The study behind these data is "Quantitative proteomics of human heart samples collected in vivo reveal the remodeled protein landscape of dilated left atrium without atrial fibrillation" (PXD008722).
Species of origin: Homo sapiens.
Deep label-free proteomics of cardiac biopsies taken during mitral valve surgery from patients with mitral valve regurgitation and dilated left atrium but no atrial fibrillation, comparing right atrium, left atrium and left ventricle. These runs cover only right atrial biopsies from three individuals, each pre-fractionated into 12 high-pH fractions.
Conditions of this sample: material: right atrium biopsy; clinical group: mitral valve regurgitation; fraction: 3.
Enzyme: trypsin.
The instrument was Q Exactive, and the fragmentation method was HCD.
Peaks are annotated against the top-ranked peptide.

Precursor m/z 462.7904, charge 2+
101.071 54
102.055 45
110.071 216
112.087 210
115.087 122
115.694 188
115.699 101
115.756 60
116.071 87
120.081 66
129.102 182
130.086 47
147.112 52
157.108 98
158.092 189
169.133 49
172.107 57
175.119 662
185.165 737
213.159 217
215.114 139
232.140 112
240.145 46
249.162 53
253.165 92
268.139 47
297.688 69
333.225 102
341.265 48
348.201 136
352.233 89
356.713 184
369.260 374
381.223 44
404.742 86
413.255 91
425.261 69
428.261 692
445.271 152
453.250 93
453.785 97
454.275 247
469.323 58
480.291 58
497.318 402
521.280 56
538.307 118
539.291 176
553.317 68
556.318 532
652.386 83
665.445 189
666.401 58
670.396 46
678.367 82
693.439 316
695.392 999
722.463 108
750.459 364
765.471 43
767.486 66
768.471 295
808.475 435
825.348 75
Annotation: y1 = 175.119, y2 = 232.140, y4 = 428.261, y5 = 556.318, y6++ = 356.713, y7++ = 413.255, b2 = 213.159, b3 = 369.260, b4 = 497.318, b4++ = 249.162, b5++ = 297.688, b6 = 693.439, b7 = 750.459, y1-H2O = 157.108, y1-NH3 = 158.092, y2-NH3 = 215.114, y5-NH3 = 539.291, y6-NH3 = 695.392, y6-NH3++ = 348.201, y7-NH3 = 808.475, y7-NH3++ = 404.742, b3-NH3 = 352.233, b4-NH3 = 480.291, a2 = 185.165, a3 = 341.265, a4 = 469.323, a6 = 665.445, a7 = 722.463, p-H2O++ = 453.785, p-NH3++ = 454.275, Imm-Q = 101.071, Imm-R-NH3 = 112.087
Interpretation: VIRQPVGR
Estimated probability: 99%
Formula: C40H73N15O10
Theoretical neutral mass: 923.5665 Da
Precursor error: -0.3 ppm
Intensity explained: 74%
Bonds covered: 7 of 7
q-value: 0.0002
From protein: Amine oxidase [flavin-containing] A (MAOA, P21397)
Measured neutral mass: 923.566 Da